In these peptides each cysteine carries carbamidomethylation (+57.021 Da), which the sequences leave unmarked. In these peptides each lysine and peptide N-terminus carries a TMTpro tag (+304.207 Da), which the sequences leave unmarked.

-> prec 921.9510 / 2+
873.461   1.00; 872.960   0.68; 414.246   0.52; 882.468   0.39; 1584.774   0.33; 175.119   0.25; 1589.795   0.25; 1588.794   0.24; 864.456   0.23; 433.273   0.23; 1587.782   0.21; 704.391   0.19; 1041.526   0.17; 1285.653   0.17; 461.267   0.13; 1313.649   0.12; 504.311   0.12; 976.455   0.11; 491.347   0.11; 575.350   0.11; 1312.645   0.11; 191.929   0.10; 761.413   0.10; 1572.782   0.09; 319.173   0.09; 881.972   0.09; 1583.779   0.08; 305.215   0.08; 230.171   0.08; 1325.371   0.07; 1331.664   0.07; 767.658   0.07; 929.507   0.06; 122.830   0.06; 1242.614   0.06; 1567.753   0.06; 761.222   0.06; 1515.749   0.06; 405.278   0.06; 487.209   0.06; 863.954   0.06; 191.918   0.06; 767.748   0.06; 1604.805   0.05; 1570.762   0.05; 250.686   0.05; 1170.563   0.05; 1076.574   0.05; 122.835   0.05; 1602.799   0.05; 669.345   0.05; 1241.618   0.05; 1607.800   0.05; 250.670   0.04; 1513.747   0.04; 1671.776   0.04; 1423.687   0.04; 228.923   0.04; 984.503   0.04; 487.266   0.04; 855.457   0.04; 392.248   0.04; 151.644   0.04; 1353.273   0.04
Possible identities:
- QAAEGPAFWS(+79.97)PAAR (prob. 0.99)
Modifications: phosphorylation on S10
Chemical formula: C74[13C]7H121N20[15N]2O25P
Monoisotopic mass: 1841.8786 Da
Error: +4.8 ppm
Matched intensity: 51%
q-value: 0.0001
Protein match: Protein TMED8 (Tmed8, Q3UHI4)
Protein positions: 5-18
Measured neutral mass: 1841.887 Da
Residues whose order the peaks leave open: P6-A7, W9-S10, P11-A13
Peaks accounted for:
precursor-H3PO4++ isotope 873.461
precursor-H3PO4++ 872.960
y4 414.246
y1 175.119
b1 433.273
b4 704.391
y10-H3PO4 1041.526
y13-H3PO4 isotope 1313.649
b2 504.311
b3 575.350
y13-H3PO4 1312.645
b5 761.413
cleaved tag 305.215
b10-H3PO4 1331.664
b7 929.507
y12-H3PO4 isotope 1242.614
a1 405.278
y11-H3PO4 1170.563
b8 1076.574
y6-H3PO4 669.345
y12-H3PO4 1241.618
y9-H3PO4 984.503

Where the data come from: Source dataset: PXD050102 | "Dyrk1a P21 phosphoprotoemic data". Biological source: Mus musculus. Recorded for this sample: material: whole brain; time: postnatal day 21; extract: phosphopeptide immunoaffinity enrichment. The protease used was trypsin. Precursors were fragmented using HCD; instrument: Orbitrap Fusion.